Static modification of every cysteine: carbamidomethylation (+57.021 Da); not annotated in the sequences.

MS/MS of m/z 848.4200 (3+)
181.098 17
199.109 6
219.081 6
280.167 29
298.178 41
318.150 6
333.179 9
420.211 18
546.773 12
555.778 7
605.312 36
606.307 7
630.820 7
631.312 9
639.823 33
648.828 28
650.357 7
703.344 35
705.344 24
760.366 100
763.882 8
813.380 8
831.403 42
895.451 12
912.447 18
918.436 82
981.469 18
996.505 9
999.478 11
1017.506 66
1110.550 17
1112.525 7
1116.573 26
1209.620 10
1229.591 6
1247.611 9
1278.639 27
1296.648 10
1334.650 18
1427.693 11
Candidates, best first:
1. PTVPGPTSSATNVSMVVSAGPWSGEK (confidence 99%)
Formula: C110H175N29O38S
Theoretical neutral mass: 2542.2374 Da
Precursor mass error: +0.3 ppm
Backbone bonds with an ion: 16 of 25
From protein: NBPF family member NBPF3 (NBPF3, Q9H094)
Protein's organism: Homo sapiens
Precursor neutral mass: 2542.238 Da
Order not shown by the fragments: P1-T2, P4-T7, S8-A10, P21-W22, G24-K26
Ions assigned: y3 at 333.179, y4 at 420.211, y6 at 703.344, y7 at 760.366, y8 at 831.403, y9 at 918.436, y10 at 1017.506, y11 at 1116.573, y12 at 1247.611, y13 at 1334.650, b2 at 199.109, b3 at 298.178, b7 at 650.357, b10 at 895.451, b11 at 996.505, b12 at 1110.550, b13 at 1209.620, b14 at 1296.648, b15 at 1427.693, b2-H2O at 181.098, b3-H2O at 280.167, b14-H2O at 1278.639, SM internal at 219.081, VSM internal at 318.150

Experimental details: organism=Homo sapiens. The peptide ions were fragmented by HCD.